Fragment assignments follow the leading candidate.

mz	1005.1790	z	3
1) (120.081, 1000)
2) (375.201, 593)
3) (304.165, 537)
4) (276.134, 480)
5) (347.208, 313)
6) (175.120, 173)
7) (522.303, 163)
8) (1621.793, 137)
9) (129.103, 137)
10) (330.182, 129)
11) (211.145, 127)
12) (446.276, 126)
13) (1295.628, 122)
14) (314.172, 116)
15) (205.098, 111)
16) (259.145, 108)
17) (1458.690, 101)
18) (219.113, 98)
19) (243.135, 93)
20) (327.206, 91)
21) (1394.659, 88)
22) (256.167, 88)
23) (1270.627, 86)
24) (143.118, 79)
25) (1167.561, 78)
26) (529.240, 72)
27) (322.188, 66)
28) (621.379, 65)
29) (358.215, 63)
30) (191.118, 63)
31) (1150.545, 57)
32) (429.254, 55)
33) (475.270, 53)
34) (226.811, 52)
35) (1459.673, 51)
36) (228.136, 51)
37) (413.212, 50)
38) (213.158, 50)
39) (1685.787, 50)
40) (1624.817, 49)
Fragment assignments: 175.120 is y1 +R, 322.188 is y2 +F, 522.303 is y4 +SL, 621.379 is y5 +V, 1167.561 is y9, 1295.628 is y10 +Q, 1458.690 is y11 +Y, 1685.787 is y13 +NL, 1270.627 is y22(2+), 304.165 is b3 +VGF, 375.201 is b4 +A, 1150.545 is y9-NH3, 129.103 is a2, 347.208 is a4, 191.118 is int FA-CO, 205.098 is int GF, 213.158 is int VI, 219.113 is int FA, 228.136 is int IN, 243.135 is int IE, 276.134 is int GFA, 314.172 is int IEA, 120.081 is imm(F)
Candidates, best first:
- VGFAVGNASVIEAINLYQDHM[Oxidation]FVSLFR - 0.90
Modifications: oxidation on M21
Formula: C138H209N35O39S
Theoretical neutral mass: 3012.5168 Da
Precursor mass error: -0.5 ppm
Explained intensity: 76%
Bonds covered: 11 of 26
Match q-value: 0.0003
Organism: Bacillus subtilis

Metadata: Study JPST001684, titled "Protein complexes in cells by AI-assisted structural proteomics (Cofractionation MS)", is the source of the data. Organism of origin: Bacillus subtilis subsp. subtilis str. 168. Enzymatic digestion was performed using trypsin. Spectra from Q Exactive.